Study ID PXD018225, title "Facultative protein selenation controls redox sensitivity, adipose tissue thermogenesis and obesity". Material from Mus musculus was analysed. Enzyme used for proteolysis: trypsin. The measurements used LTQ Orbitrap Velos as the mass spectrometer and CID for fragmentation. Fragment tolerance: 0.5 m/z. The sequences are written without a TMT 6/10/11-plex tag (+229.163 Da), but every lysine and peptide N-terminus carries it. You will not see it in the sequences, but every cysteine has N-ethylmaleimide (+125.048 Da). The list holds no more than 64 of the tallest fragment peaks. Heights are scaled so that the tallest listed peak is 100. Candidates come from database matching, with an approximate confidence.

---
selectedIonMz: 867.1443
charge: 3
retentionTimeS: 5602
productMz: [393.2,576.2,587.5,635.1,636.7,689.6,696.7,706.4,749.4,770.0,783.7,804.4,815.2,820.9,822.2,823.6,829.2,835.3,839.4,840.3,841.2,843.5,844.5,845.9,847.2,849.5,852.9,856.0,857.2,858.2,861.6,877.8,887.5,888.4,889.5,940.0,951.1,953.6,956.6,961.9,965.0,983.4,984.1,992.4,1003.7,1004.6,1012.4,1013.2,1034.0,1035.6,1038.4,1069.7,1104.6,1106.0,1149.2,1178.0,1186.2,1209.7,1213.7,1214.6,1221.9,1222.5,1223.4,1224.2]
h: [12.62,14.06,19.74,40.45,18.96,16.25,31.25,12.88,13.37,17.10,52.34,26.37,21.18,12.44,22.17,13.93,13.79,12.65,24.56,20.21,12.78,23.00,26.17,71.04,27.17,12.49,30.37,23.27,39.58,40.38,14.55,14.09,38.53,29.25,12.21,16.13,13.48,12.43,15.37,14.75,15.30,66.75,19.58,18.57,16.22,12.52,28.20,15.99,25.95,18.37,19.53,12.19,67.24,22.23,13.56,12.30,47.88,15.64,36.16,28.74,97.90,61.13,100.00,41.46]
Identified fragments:
576.2	y(5)
689.6	y(6)
887.5	y(8)
696.7	y(10)^2+
804.4	y(12)^2+
983.4	y(15)^2+
393.2	b(1)
635.1	b(4)
992.4	b(7)
783.7	b(10)^2+
857.2	b(11)^2+
1106.0	b(15)^2+
1149.2	b(16)^2+
1178.0	b(17)^2+
1003.7	b(14)-H2O^2+
Peptide call: YGGQPLFSEKFPTLWSGAR
Estimated confidence: confident, 99%
Molecular formula: C117[13C]8H185N27[15N]2O31
Mass error: +4.2 ppm
Bond coverage: 11 of 18
Order not fixed by the main ion series: G2-Q4, P5-F7, S8-E9, P12-T13, A18-R19